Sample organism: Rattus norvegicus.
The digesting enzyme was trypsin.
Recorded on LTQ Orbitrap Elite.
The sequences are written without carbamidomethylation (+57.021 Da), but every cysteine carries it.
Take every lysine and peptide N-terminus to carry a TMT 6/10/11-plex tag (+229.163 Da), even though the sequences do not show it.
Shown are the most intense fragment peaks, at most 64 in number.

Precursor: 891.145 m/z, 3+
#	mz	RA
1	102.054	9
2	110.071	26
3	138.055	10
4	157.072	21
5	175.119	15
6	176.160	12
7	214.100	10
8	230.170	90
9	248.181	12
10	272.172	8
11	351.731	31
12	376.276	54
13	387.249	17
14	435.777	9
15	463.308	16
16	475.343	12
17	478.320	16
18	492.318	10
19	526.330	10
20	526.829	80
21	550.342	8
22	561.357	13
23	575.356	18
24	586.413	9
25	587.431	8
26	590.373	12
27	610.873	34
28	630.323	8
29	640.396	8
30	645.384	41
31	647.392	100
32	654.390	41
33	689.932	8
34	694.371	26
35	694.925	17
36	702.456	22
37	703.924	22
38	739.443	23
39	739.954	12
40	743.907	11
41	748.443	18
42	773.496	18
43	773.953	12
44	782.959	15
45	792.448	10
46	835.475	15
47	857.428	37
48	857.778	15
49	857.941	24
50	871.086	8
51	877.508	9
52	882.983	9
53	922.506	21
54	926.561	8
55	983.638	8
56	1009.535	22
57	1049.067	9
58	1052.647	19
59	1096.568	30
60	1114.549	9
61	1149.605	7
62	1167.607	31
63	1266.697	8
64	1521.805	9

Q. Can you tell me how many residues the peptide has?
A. 20 residues.

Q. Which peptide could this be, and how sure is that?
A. KDAPIS[Phospho]PASVASSSSTPSSK
Conf.: near certain, 99%

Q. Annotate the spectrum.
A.
m/z 647.392: y4
m/z 230.170: tag ion
m/z 526.829: b6-H3PO4++
m/z 376.276: y1
m/z 654.390: b9-H3PO4++
m/z 610.873: b8-H3PO4++
m/z 351.731: b2++
m/z 1167.607: y10
m/z 1096.568: y9
m/z 694.371: b9-H2O++
m/z 739.443: b11-H3PO4++
m/z 1009.535: y8
m/z 702.456: b2
m/z 703.924: b10-H3PO4++
m/z 922.506: y7
m/z 1052.647: b6-H3PO4
m/z 575.356: b7-H3PO4++
m/z 748.443: y5
m/z 773.496: b3
m/z 387.249: b3++
m/z 463.308: y2
m/z 782.959: b12-H3PO4++
m/z 835.475: y6
m/z 743.907: b10-H2O++
m/z 492.318: b5++
m/z 1521.805: y14
m/z 435.777: b4++
m/z 587.431: b1
m/z 550.342: y3
m/z 983.638: b5
m/z 1149.605: y10-H2O

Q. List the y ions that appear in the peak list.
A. y1, y2, y3, y4, y5, y6, y7, y8, y9, y10 and y14.

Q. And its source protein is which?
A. Transducin-like enhancer protein 4 (Tle4, Q07141), residues 262 to 281 (not unique: other genes encoding it, 1).

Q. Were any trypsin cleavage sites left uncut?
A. 1 (after K1).